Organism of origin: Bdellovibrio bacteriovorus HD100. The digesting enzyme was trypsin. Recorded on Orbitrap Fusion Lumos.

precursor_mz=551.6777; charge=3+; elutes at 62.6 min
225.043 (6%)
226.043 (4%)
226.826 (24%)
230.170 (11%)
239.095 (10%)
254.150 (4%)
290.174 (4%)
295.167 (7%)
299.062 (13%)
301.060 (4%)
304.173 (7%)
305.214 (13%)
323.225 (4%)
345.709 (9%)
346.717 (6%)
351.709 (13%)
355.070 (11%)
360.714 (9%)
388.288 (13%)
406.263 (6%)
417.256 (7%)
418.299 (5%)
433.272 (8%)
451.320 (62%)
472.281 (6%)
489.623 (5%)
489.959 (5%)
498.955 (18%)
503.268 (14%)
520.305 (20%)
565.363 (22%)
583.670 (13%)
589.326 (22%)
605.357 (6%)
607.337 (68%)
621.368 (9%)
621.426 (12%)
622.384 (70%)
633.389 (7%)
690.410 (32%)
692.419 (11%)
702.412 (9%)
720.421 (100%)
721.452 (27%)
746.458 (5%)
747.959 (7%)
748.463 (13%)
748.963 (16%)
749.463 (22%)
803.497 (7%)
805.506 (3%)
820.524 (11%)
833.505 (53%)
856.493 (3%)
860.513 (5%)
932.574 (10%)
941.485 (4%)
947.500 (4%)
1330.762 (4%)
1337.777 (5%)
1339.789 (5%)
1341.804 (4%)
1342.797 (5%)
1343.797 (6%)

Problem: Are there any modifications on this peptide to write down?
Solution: Yes, the peptide bears a TMTpro tag on the N-terminus and a TMTpro tag on K10.

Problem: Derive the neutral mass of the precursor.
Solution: Computed: 1652.011 Da. Method: (m/z − 1.00728) × 3.

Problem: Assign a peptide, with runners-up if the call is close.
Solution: (tmtpro)-TNSIIVVGNK(tmtpro)
ID confidence: 99%
Also possible: -

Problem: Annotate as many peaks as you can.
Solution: [(305.21, "tag ion"), (406.26, "b1"), (451.32, "y1"), (520.31, "b2"), (565.36, "y2"), (589.33, "b3-H2O"), (605.36, "y3-NH3"), (607.34, "b3"), (622.38, "y3"), (702.41, "b4-H2O"), (720.42, "b4"), (721.45, "y4"), (803.50, "y5-NH3"), (805.51, "a5"), (820.52, "y5"), (833.51, "b5"), (932.57, "b6")]

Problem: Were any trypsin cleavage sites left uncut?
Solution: None.

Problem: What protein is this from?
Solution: General secretion pathway protein D (gspD, Q6MMM9), residues 330 to 339.